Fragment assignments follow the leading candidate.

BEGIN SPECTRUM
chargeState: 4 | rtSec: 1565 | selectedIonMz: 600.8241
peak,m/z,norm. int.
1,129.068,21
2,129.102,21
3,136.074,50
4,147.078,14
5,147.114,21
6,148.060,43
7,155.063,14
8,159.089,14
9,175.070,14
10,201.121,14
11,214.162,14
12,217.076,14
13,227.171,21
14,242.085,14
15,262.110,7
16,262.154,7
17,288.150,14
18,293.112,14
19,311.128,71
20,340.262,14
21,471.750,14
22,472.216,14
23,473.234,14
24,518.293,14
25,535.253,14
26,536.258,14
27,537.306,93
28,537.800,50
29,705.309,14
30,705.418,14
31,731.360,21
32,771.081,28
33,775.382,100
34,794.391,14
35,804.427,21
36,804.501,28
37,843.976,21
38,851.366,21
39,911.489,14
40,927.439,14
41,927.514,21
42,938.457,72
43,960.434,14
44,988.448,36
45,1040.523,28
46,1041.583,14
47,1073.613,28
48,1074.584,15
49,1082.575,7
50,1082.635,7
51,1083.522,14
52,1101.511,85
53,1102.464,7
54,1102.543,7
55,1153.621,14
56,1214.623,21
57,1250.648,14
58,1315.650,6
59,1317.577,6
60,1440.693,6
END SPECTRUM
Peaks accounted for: y1 = 147.114, y6 = 705.418, y7 = 804.501, y10 = 1073.613, y10++ = 537.306, b2 = 175.070, b9 = 988.448, b10 = 1101.511, b11 = 1214.623, y1-H2O = 129.102, b10-H2O = 1083.522, a2 = 147.078, int. LLI = 340.262
Peptide call: SSNGERDELLIIPGDVSFKPVK (90%)
Monoisotopic mass: 2399.2696 Da
Precursor mass error: -1.0 ppm
Matched intensity: 29%
Neutral mass: 2399.267 Da

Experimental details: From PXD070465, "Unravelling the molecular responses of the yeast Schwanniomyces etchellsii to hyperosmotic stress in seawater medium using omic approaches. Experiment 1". Recorded for this sample: organism: Schwanniomyces etchellsii; strain: CECT 11406; material: yeast cells. The protein sample was treated with trypsin for digestion. Data were collected on TripleTOF 6600+.